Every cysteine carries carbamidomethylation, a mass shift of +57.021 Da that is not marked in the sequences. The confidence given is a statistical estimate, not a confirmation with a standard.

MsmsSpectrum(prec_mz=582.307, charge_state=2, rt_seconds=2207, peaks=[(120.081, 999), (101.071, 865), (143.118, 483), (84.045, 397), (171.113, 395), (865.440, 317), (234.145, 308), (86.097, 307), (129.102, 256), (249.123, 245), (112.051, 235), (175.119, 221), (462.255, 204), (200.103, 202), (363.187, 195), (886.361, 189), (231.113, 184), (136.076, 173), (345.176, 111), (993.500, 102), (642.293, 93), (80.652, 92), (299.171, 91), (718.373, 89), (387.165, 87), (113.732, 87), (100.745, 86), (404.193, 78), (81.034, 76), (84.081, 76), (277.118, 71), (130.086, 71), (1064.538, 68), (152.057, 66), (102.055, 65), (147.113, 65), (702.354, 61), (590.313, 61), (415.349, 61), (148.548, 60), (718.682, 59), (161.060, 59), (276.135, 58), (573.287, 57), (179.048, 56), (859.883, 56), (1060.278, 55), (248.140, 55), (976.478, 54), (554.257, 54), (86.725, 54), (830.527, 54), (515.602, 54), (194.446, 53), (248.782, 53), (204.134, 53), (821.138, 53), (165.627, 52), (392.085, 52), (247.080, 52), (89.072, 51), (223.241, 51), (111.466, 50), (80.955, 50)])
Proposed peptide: VAQFQQVESK
Est. probability: 99%
PTMs: none
Monoisotopic mass: 1162.5982 Da
Matched intensity: 63%
Bonds covered: 9 of 9
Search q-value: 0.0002
Order not fixed by the main ion series: none
Peak identities: {"imm E-H2O": 84.045, "imm K-NH3": 84.081, "imm Q": 101.071, "imm E": 102.055, "imm F": 120.081, "y1-H2O+": 129.102, "y1-NH3+": 130.086, "a2+": 143.118, "y1+": 147.113, "b2+": 171.113, "int(AQ)": 200.103, "y2+": 234.145, "int(QF-CO)": 248.140, "int(QF)": 276.135, "b3+": 299.171, "y3-H2O+": 345.176, "y3+": 363.187, "int(QFQ)": 404.193, "y4+": 462.255, "y5-NH3+": 573.287, "y5+": 590.313, "b6+": 702.354, "y6+": 718.373, "y7+": 865.440, "y8-NH3+": 976.478, "y8+": 993.500, "y9+": 1064.538}

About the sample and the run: The proteins were cleaved with trypsin. MS used: Q Exactive.